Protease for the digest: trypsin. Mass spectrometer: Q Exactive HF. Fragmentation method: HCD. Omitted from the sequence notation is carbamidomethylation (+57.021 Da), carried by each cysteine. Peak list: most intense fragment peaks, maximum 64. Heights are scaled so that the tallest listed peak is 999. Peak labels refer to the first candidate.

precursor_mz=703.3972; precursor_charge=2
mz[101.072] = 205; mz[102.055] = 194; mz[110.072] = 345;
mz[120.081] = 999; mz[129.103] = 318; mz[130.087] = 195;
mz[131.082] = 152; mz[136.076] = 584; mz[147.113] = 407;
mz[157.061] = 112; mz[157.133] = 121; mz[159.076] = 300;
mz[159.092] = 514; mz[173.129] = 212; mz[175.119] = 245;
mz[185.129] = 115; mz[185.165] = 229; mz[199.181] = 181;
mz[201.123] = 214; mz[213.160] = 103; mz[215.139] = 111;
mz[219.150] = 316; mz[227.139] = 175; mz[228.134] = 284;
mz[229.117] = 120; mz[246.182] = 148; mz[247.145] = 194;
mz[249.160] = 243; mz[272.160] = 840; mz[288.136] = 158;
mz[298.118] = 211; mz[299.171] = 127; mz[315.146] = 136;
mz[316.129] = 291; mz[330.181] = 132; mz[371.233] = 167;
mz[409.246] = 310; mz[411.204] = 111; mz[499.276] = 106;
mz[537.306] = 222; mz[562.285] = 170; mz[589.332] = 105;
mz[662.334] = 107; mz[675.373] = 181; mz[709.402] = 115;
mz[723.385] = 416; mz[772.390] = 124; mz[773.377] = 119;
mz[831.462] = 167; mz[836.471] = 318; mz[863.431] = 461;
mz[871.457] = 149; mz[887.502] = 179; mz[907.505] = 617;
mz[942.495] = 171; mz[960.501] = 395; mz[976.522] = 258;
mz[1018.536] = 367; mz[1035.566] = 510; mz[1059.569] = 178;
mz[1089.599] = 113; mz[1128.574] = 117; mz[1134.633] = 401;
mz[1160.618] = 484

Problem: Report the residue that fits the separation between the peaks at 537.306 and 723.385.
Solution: Here the gap is 186.079, a match for tryptophan (W) with its residue mass of 186.079.

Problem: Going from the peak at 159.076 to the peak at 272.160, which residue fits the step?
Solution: A residue mass of 113.084, that of leucine or isoleucine (L/I), matches the observed gap of 113.084.

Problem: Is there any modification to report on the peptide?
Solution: None to report.

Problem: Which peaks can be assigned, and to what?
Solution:
immonium Q	101.072
y1-H2O	129.103
y1-NH3	130.087
a2	131.082
immonium Y	136.076
y1	147.113
AI-CO internal	157.133
b2	159.076
immonium W	159.092
AI internal	185.129
IV-CO internal	185.165
IV internal	213.160
VQ internal	228.134
y2	246.182
b3	272.160
VQA internal	299.171
WQ internal	315.146
b4	371.233
y3	409.246
y4	537.306
y5	723.385
y6	836.471
y7	907.505
y8-NH3	1018.536
y8	1035.566
y9	1134.633
b10	1160.618

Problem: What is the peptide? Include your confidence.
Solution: SAIVQALWQYVK
How sure: 99%